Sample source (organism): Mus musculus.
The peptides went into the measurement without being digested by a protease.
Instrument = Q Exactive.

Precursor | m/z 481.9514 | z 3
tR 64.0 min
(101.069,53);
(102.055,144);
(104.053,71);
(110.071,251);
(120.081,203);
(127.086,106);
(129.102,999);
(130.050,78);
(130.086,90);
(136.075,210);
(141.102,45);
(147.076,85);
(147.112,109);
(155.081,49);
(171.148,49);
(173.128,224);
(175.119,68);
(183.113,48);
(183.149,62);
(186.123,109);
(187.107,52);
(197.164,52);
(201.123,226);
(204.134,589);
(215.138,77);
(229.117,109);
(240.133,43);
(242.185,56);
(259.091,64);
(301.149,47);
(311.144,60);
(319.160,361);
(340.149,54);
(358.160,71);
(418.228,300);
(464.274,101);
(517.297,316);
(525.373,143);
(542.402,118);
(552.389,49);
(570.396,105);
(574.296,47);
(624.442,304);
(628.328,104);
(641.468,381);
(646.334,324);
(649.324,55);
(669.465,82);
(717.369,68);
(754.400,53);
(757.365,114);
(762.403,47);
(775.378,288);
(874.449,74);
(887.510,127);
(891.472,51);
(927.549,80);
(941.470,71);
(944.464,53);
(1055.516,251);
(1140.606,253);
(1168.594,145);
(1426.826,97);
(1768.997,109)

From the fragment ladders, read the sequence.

With m/z 481.9514 and charge 3+, the precursor has a neutral mass of 1442.832 Da.

y series from the C-terminal end, starting value H2O + H+ (19.018):
y1 147.112: +128.094 = K
y2 204.134: +57.022 = G
y3 319.160: +115.026 = D
y4 418.228: +99.068 = V
y5 517.297: +99.069 = V
y6 646.334: +129.037 = E
y7 775.378: +129.044 = E
y8 874.449: +99.071 = V
Difference between MH+ and the last y ion: 569.39 = unidentified residues

b-ion ladder, read starting at the N-terminus, from a single proton (1.007):
b2 242.185: +241.178 = a gap (could be K + L/I, in either order)
b? 570.396: +328.211 = unidentified residues
b? 669.465: +99.069 = V
b? 927.549: +258.084 = a mass that would fit E + E

Sequence with mass gaps: {241.178}{328.211}VEEVVDGK.

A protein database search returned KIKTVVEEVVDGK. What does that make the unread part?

- KI: calculated 241.179, observed 241.178
- KTV: calculated 328.211, observed 328.211
Calculated mass 1442.834 Da; observed 1442.832 Da.

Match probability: 0.99
Interpreted peaks: y1 at 147.112; y2 at 204.134; y3 at 319.160; y4 at 418.228; y5 at 517.297; y6 at 646.334; y7 at 775.378; y8 at 874.449; b2 at 242.185; b5 at 570.396; b6 at 669.465; b8 at 927.549; b8++ at 464.274; y1-H2O at 129.102; y1-NH3 at 130.086; y2-H2O at 186.123; y2-NH3 at 187.107; y3-H2O at 301.149; y6-H2O at 628.328; y7-H2O at 757.365; b5-H2O at 552.389; a5 at 542.402; a6 at 641.468; int. VEE-H2O at 340.149; int. VEE at 358.160; immonium E at 102.055